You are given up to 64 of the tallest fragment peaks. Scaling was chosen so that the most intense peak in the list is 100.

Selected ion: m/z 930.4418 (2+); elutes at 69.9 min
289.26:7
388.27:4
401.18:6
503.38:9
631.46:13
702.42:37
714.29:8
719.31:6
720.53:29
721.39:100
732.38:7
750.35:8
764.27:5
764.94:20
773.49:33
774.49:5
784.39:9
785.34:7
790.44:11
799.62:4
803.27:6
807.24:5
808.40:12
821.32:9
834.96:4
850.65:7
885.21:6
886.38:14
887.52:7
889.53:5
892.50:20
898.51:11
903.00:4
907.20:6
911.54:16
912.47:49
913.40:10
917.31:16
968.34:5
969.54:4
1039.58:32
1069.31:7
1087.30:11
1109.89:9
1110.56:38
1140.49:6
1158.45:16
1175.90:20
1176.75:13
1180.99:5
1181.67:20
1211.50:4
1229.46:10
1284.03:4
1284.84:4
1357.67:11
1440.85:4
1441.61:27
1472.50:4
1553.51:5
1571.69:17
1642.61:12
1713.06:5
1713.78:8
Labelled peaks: y9 at 892.50, y10 +M(ox) at 1039.58, y11 +A at 1110.56, y12 +A at 1181.67, y14 +PY at 1441.61, y14^2 at 721.39, y15^2 +S at 764.94, y16^2 +S at 808.40, b7 at 750.35, b8 +A at 821.32, b9 +M(ox) at 968.34, b4-H2O at 401.18, b7-H2O at 732.38, b8-H2O at 803.27
Best match: DESSPYAAM(ox)LAAQDVAAK(+6) - 90%
Monoisotopic mass: 1858.8714 Da | Bonds covered: 7 of 17 | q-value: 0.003 | Neutral mass: 1858.869 Da

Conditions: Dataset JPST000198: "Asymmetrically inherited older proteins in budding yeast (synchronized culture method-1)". Derived from Saccharomyces cerevisiae. The sample: material: daughter cells; treatment: alpha-factor synchronization; time: one cell cycle after G1 release; fraction: fraction 1. Digestion enzyme: trypsin. Data acquired on LTQ Orbitrap. MS2 resolution: low (0.5 m/z tolerance).